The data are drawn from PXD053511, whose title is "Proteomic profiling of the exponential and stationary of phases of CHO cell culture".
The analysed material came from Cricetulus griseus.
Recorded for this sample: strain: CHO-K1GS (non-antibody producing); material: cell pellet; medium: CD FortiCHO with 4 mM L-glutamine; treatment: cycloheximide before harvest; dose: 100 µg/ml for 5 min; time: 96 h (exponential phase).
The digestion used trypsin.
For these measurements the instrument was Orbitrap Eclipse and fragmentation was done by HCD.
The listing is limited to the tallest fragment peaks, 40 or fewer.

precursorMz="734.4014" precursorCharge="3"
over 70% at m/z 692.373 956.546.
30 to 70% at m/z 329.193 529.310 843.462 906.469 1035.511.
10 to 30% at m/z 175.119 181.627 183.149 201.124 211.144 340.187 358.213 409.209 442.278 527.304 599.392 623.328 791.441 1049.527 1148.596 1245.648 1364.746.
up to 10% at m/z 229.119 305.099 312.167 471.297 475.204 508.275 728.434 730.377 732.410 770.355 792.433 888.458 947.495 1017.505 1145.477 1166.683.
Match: DLEKPFLLPIES(+27.99)VYSIPGR
Est. probability: 0.90
PTMs: formylation on S12; Monoisotopic mass: 2200.1780 Da; Mass error: +2.0 ppm; Share of listed intensity explained: 82%; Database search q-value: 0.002
Peak labels: y1+ (175.119), internal-LP-CO (183.149), a2+ (201.124), internal-LP (211.144), b2+ (229.119), y3-NH3+ (312.167), y3+ (329.193), internal-PIE (340.187), internal-PFL (358.213), y4+ (442.278), internal-PFLL (471.297), b9++ (527.304), y5+ (529.310), y11++ (623.328), y6+ (692.373), b6+ (730.377), y7+ (791.441), b7+ (843.462), y8-H2O+ (888.458), y8+ (906.469), b8+ (956.546), y9-H2O+ (1017.505), y9+ (1035.511), y10+ (1148.596), b10+ (1166.683), y11+ (1245.648)